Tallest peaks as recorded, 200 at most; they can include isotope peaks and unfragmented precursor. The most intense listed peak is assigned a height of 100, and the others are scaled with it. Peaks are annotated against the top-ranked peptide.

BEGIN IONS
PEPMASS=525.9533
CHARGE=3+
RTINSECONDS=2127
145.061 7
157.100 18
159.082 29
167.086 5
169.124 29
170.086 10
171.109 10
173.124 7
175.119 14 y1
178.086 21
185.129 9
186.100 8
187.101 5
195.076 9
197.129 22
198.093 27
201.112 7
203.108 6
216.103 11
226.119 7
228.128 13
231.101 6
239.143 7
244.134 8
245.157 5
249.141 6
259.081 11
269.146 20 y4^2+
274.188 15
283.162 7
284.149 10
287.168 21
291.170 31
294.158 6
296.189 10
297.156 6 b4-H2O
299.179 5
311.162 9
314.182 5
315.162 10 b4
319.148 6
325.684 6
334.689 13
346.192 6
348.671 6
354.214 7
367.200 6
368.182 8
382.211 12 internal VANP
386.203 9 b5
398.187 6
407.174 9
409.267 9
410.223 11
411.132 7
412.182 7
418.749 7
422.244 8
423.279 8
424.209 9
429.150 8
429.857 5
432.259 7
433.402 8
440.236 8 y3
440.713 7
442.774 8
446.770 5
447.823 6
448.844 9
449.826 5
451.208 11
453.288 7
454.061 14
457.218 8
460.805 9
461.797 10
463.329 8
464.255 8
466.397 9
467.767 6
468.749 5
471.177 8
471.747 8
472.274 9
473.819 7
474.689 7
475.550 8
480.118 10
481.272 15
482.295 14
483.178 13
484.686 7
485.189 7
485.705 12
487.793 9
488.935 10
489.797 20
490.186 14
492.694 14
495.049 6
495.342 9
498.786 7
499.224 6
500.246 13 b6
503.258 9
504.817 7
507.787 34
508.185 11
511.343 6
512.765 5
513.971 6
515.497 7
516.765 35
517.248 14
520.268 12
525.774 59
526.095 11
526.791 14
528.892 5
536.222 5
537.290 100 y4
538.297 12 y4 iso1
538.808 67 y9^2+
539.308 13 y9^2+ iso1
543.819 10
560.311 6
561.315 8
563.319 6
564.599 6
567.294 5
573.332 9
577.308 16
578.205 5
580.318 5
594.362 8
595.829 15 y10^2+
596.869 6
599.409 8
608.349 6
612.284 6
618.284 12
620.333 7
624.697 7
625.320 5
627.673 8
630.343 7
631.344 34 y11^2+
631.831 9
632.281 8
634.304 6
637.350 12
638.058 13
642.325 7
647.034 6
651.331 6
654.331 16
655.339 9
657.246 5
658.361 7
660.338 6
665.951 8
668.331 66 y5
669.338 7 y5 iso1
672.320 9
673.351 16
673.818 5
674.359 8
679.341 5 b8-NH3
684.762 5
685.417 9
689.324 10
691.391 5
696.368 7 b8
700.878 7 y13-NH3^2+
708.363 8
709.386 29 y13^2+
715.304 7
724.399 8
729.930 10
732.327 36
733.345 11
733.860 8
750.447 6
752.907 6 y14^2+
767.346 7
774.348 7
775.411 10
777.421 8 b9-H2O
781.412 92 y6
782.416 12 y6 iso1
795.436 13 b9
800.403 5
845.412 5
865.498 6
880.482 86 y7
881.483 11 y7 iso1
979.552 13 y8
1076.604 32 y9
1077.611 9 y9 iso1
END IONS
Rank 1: ASGVANPVVIMPQHR
Match confidence: very high, 99%
Molecular formula: C68H114N22O19S
Mass error: +1.9 ppm
Intensity explained: 31%
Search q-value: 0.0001
From protein: Uncharacterized protein (TGME49_230940, S8F2W9)
Location: 489-503
Precursor neutral mass: 1574.838 Da
Residues whose order the peaks leave open: G3-V4, Q13-H14

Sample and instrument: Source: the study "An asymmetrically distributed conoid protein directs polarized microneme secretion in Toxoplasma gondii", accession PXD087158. The sample derives from Toxoplasma gondii ME49. Proteolytic enzyme: trypsin.